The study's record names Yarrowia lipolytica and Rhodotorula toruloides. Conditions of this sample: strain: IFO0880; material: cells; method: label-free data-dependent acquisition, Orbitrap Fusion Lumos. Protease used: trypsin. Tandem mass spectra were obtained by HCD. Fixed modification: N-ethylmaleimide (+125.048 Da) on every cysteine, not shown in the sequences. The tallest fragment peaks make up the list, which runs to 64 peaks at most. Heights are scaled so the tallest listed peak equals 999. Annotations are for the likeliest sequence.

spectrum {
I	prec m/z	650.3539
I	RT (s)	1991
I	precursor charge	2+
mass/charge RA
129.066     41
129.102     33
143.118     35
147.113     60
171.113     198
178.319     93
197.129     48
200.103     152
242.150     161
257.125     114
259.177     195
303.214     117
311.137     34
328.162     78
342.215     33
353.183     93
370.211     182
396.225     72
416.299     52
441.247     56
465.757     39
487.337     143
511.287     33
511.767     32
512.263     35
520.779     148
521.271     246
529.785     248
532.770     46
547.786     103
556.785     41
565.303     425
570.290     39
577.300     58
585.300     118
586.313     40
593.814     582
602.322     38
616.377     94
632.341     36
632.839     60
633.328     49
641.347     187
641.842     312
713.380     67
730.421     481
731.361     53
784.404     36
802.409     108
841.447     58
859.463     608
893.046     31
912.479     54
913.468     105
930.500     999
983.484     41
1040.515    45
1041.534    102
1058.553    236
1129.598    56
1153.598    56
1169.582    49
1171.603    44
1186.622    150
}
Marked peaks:
mz,ion
147.113,y_1
303.214,y_2
416.299,y_3
487.337,y_4
616.377,y_5
730.421,y_6
859.463,y_7
930.500,y_8
465.757,y_8^2+
1058.553,y_9
529.785,y_9^2+
1129.598,y_10
565.303,y_10^2+
1186.622,y_11
593.814,y_11^2+
171.113,b_2
242.150,b_3
370.211,b_4
441.247,b_5
570.290,b_6
1153.598,b_11
577.300,b_11^2+
129.102,y_1-18
841.447,y_7-18
913.468,y_8-17
1041.534,y_9-17
520.779,y_9-18^2+
521.271,y_9-17^2+
556.785,y_10-17^2+
585.300,y_11-17^2+
353.183,b_4-17
143.118,a_2
342.215,a_4
641.347,parent-18^2+
641.842,parent-17^2+
129.066,GA internal
200.103,AQ internal
257.125,GAQ internal
328.162,GAQA internal
Proposed sequence: LGAQAENEALRK
Probability correct: 99%
Elemental formula: C54H94N18O19; Theoretical neutral mass: 1298.6943 Da; Precursor mass error: -0.8 ppm; Share of listed intensity explained: 83%; Specificity: one end was not made by the enzyme